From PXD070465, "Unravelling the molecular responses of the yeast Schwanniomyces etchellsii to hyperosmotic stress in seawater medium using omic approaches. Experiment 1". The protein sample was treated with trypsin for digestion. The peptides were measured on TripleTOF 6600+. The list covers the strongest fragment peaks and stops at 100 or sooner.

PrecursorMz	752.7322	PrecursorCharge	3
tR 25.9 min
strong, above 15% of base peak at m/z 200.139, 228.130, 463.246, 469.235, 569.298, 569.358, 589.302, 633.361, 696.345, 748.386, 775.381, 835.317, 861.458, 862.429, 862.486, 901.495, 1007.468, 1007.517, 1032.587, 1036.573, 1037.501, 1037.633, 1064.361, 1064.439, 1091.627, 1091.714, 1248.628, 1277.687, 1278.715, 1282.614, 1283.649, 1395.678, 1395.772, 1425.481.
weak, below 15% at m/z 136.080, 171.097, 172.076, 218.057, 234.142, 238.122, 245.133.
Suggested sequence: LEGILRDENNAGILDAVTQSK (0.90)
Mods: none; Calculated monoisotopic mass: 2255.1757 Da; Precursor mass error: -0.4 ppm; Measured neutral mass: 2255.175 Da
What each peak is: 861.458 y8; 463.246 y4; 633.361 y6; 748.386 y7; 1282.614 b12; 1007.517 y19^2; 234.142 y2